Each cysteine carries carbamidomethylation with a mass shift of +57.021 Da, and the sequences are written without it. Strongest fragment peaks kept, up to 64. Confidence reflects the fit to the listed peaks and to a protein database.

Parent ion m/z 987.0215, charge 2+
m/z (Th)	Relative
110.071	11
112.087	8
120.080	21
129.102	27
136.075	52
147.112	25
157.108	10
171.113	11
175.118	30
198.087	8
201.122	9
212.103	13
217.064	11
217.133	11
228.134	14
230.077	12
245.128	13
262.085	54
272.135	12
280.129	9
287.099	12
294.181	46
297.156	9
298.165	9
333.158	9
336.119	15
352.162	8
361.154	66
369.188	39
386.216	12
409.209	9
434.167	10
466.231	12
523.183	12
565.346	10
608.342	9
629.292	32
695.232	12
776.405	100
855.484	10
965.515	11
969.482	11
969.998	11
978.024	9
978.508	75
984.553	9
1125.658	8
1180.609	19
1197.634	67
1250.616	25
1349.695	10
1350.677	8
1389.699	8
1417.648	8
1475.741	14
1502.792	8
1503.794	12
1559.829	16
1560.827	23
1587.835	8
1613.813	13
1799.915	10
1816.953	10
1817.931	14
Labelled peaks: 175.118 y1 +R | 386.216 y3 +PN | 776.405 y6 +YNL | 1389.699 y12 | 1502.792 y13 +L | 1816.953 y15 +WQ | 855.484 b7 | 1197.634 b10 +QVD | 1587.835 b13 +YNL | 157.108 y1-H2O | 272.135 y2-NH3 | 369.188 y3-NH3 | 1613.813 y14-NH3 | 1799.915 y15-NH3 | 965.515 b8-H2O | 1180.609 b10-NH3 | 1559.829 a13 | 978.024 precursor-H2O 2+ | 978.508 precursor-NH3 2+ | 171.113 internal-LG | 212.103 internal-PN | 228.134 internal-QV | 112.087 R-NH3 immonium | 136.075 Y immonium | 1503.794 y13 iso1 | 1560.827 a13 iso1
ID: RWQLGTIQVDYNLPNR (0.90)
Modified residues: none; Chemical formula: C88H137N27O25; Theoretical neutral mass: 1972.0279 Da

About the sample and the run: organism=Prevotella intermedia ATCC 25611 = DSM 20706. Experimental condition: strain: ATCC 25611; medium: brain-heart infusion and tryptic soy broth with hemin, vitamin K and cysteine; time: 24 h growth. Proteins were digested with trypsin. The peptides were measured on Orbitrap Fusion Lumos.